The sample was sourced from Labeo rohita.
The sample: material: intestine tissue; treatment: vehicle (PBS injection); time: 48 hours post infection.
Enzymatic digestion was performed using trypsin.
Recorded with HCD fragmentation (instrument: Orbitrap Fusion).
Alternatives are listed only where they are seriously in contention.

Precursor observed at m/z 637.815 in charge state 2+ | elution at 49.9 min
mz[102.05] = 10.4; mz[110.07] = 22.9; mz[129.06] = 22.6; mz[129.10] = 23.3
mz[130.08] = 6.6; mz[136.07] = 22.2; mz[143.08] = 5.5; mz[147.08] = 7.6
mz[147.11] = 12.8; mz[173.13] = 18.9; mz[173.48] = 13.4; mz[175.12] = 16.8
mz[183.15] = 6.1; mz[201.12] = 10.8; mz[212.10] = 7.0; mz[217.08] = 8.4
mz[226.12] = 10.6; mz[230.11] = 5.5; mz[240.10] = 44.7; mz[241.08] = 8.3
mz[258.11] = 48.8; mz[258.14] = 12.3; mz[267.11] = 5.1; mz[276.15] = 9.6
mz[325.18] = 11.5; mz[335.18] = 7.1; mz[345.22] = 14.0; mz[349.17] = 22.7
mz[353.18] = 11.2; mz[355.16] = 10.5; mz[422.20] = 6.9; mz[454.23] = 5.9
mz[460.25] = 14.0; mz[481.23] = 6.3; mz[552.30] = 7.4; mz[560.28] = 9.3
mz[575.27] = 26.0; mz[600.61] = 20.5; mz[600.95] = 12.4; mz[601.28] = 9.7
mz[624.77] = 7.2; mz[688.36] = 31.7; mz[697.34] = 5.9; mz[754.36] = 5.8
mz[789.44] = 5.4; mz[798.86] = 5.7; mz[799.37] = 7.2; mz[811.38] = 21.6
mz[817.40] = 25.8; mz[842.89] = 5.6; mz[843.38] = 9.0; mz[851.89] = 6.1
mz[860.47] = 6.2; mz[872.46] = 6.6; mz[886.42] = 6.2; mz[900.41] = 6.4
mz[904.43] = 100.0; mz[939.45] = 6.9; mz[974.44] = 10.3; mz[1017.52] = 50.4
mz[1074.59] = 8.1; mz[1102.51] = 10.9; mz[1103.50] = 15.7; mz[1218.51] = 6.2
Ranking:
- EQISEIDDAVR (prob. 99%)
Modified residues: none | Chemical formula: C52H87N15O22 | Theoretical neutral mass: 1273.6150 Da | Bonds covered: 8 of 10 | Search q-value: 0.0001 | From protein: Activated RNA polymerase II transcriptional coactivator p15 (H4Q32_022623, A0ABQ8MBC6) | Residues: 60-70 | Species: Labeo rohita | Precursor neutral mass: 1273.615 Da
Marked peaks:
ion	m/z
y_1+	175.12
y_3+	345.22
y_4+	460.25
y_5+	575.27
y_6+	688.36
y_7+	817.40
y_8+	904.43
y_9+	1017.52
b_2+	258.11
y_8-H2O+	886.42
b_2-H2O+	240.10
b_2-NH3+	241.08
b_3-H2O+	353.18
a_1+	102.05
a_2+	230.11
IS-CO internal	173.13
IS internal	201.12
SE internal	217.08